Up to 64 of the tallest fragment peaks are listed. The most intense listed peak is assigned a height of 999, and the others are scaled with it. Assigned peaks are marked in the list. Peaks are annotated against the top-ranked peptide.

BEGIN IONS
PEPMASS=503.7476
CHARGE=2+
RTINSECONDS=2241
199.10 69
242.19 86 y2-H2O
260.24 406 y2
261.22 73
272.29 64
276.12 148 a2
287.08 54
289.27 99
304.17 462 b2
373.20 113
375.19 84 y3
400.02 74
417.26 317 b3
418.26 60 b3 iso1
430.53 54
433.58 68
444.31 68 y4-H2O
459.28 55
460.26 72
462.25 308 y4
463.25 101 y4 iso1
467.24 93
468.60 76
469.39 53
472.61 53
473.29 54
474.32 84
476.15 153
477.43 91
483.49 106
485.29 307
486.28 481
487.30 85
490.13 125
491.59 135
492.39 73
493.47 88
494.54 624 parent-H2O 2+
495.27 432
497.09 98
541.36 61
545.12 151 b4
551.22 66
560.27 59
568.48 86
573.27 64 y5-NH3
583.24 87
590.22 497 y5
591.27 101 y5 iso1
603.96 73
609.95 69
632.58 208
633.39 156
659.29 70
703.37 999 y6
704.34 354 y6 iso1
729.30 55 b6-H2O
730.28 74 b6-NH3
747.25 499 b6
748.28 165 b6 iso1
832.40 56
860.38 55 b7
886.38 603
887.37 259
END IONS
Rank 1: C[Propionamide]ELQSDLK
Posterior probability: 90%
Modifications: propionamide on C1 | Calculated mass: 1005.4801 Da | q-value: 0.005 | Neutral mass: 1005.481 Da

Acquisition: Source organism: Magallana gigas. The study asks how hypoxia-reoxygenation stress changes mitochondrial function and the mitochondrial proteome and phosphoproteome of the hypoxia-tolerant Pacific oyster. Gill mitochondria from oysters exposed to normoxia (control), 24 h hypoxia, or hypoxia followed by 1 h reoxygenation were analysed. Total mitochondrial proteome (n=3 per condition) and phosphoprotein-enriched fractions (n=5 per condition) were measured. Experimental condition: material: gill mitochondria; extract: phosphoprotein-enriched mitochondrial proteins. The peptides come from proteins digested with trypsin. How were the ions fragmented? By CID. Fragments were measured at unit resolution, so match them within 0.5 m/z.